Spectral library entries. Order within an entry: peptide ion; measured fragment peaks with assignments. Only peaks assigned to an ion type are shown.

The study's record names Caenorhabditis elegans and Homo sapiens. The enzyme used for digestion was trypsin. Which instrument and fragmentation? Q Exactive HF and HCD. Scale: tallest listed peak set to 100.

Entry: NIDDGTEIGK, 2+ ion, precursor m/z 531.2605
834.388, 27 (y8) / 604.328, 9 (y6) / 317.217, 19 (y3) / 229.119, 11 (ID internal) / 228.134, 17 (b2) / 204.134, 25 (y2) /
201.123, 41 (ID-CO internal) / 200.139, 100 (a2) / 187.107, 24 (y2-NH3) / 171.113, 8 (IG internal) / 147.113, 39 (y1) / 130.086, 22 (y1-NH3) /
129.102, 40 (y1-H2O) / 102.055, 12 (imm(E)) / 88.040, 24 (imm(D)) / 87.056, 11 (a1) / 86.097, 85 (imm(L/I)) / 84.081, 27 (imm(K-NH3)) /
84.045, 14 (imm(E-H2O))
Confidence: confident, 99%

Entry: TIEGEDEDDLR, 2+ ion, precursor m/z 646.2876
1077.434, 28 (y9) / 1059.424, 9 (y9-H2O) / 948.392, 18 (y8) / 762.326, 8 (y6) / 288.203, 32 (y2) / 215.139, 21 (b2) /
187.144, 100 (a2) / 175.119, 11 (y1)
Confidence: confident, 99%

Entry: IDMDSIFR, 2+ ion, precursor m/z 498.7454
883.399, 24 (y7) / 865.394, 2 (y7-H2O) / 768.372, 19 (y6) / 637.331, 11 (y5) / 522.304, 22 (y4) / 435.274, 2 (y3) /
334.107, 2 (MDS internal) / 322.186, 4 (y2) / 305.161, 6 (y2-NH3) / 261.160, 2 (IF internal) / 247.074, 3 (DM internal) / 233.164, 3 (IF-CO internal) /
229.118, 15 (b2) / 219.080, 3 (DM-CO internal) / 201.124, 17 (a2) / 175.119, 14 (y1) / 158.092, 3 (y1-NH3) / 120.081, 13 (imm(F)) /
104.053, 11 (imm(M)) / 86.097, 100 (imm(L/I))
Confidence: confident, 99%

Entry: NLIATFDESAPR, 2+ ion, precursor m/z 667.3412
1106.550, 25 (y10) / 993.465, 57 (y9) / 922.433, 20 (y8) / 821.382, 13 (y7) / 674.306, 10 (y6) / 559.286, 20 (y5) /
430.244, 10 (y4) / 341.219, 25 (b3) / 272.172, 10 (y2) / 255.146, 12 (y2-NH3) / 228.134, 63 (b2) / 200.139, 100 (a2) /
185.129, 8 (IA internal) / 175.119, 25 (y1) / 169.097, 7 (AP internal) / 157.134, 7 (IA-CO internal) / 141.102, 9 (AP-CO internal) / 120.081, 31 (imm(F)) /
102.055, 10 (imm(E))
Confidence: confident, 99%